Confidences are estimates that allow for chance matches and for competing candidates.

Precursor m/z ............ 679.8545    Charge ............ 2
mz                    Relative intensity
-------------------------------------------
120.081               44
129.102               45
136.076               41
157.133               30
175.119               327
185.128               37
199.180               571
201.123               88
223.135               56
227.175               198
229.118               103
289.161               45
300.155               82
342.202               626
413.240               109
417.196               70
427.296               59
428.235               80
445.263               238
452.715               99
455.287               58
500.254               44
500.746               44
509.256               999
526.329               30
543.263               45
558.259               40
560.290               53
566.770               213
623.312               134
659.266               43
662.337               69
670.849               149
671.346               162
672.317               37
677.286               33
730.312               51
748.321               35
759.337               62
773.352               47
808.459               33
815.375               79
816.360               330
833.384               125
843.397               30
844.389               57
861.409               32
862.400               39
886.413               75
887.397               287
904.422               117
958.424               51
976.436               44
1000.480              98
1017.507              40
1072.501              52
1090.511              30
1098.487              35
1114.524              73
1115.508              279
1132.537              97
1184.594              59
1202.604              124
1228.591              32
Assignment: LIDLAGSEDNRR
Est. probability: 99%
Mods: none
Chemical formula: C55H95N19O21
Mass error: -0.4 ppm
Share of listed intensity explained: 85%
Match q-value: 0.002
Protein match: Kinesin-like protein KIF22 (KIF22, Q14807)
Taxon: Homo sapiens
Labelled peaks: int LA-CO (157.133), y1+ (175.119), int LA (185.128), a2+ (199.180), int ID-CO (201.123), b2+ (227.175), int ID (229.118), int DLA (300.155), b3+ (342.202), int IDLA (413.240), y7++ (417.196), y3-NH3+ (428.235), y3+ (445.263), y8++ (452.715), b4+ (455.287), y9-H2O++ (500.254), y9-NH3++ (500.746), y9++ (509.256), b5+ (526.329), y4-NH3+ (543.263), y10-NH3++ (558.259), y4+ (560.290), y10++ (566.770), y11++ (623.312), prec-H2O++ (670.849), prec-NH3++ (671.346), y6-NH3+ (759.337), y7-H2O+ (815.375), y7-NH3+ (816.360), y7+ (833.384), y8-H2O+ (886.413), y8-NH3+ (887.397), y8+ (904.422), y9-NH3+ (1000.480), y9+ (1017.507), y10-H2O+ (1114.524), y10-NH3+ (1115.508), y10+ (1132.537), b11+ (1184.594), y11-NH3+ (1228.591)

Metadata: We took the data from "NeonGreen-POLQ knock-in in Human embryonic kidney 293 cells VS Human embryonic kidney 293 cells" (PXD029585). Taxon: Homo sapiens. Conditions of this sample: strain: HEK-293T; material: nuclear extract; extract: mNeonGreen-Trap immunoprecipitation. The digesting enzyme was trypsin. The instrument in this experiment was Orbitrap Exploris 480; ions were fragmented by HCD.